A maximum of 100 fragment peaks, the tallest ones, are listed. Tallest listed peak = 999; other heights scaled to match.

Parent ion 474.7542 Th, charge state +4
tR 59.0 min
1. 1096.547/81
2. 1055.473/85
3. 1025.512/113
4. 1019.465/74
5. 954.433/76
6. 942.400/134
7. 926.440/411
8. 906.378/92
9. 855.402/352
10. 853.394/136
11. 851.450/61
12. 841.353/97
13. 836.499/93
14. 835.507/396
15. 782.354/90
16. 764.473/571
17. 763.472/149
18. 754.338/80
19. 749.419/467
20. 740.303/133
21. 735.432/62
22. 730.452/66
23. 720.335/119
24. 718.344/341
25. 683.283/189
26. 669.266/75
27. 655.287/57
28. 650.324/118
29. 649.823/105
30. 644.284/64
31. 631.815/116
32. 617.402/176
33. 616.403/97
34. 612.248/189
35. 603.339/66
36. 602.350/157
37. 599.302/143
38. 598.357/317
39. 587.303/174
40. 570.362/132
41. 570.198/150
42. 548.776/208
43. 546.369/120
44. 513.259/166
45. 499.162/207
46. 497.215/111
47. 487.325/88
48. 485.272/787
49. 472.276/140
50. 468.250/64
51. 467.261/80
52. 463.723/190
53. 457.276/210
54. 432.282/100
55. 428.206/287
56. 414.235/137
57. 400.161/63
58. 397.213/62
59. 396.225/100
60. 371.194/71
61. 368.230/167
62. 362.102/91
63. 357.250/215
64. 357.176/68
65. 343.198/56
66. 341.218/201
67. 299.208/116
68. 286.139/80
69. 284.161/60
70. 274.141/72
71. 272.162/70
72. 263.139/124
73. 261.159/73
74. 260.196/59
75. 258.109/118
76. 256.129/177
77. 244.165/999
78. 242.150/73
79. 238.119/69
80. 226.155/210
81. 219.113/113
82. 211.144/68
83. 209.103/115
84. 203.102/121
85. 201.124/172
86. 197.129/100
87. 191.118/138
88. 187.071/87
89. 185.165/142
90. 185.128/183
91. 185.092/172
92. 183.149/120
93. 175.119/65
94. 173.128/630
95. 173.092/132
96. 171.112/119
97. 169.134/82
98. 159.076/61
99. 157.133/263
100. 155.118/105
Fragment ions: 244.165 (y2); 357.250 (y3); 472.276 (y4); 587.303 (y5); 718.344 (y6); 855.402 (y7); 428.206 (y7++); 926.440 (y8); 463.723 (y8++); 1025.512 (y9); 513.259 (y9++); 1096.547 (y10); 548.776 (y10++); 599.302 (y11++); 649.823 (y12++); 299.208 (b3); 414.235 (b4); 485.272 (b5); 598.357 (b6); 226.155 (y2-H2O); 211.144 (b2-NH3); 396.225 (b4-H2O); 467.261 (b5-H2O); 468.250 (b5-NH3); 457.276 (a5); 570.362 (a6); 242.150 (int(AVA)); 256.129 (int(TTA-H2O)); 258.109 (int(ADA)); 272.162 (int(TAV)); 274.141 (int(TTA)); 286.139 (int(VAD)); 343.198 (int(TAVA)); 357.176 (int(VADA)); 362.102 (int(MDD)); 371.194 (int(ADAL)); 499.162 (int(HMDD)); 650.324 (y12++ isotope)
Possible sequences:
* KVADALTTAVAHMDDLPK 99%
Elemental formula: C82H138N22O27S | Precursor error: +2.9 ppm | Bonds covered: 14 of 17 | Protein match: Hemoglobin subunit alpha-1 (LOC113933387, A0A6J2EUE2) | Position in protein: 62-79 | Species: Zalophus californianus | Neutral mass: 1894.988 Da | Stretches of unproven order: K1-A3, P17-K18

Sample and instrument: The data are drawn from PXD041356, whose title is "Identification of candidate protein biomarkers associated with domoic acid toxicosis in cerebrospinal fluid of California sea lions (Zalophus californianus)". The analysed material came from Zalophus californianus. The sample: material: cerebrospinal fluid; setting: stranded animals in rehabilitation, collected post-mortem. The enzyme used for digestion was trypsin. The instrument used was Orbitrap Fusion Lumos.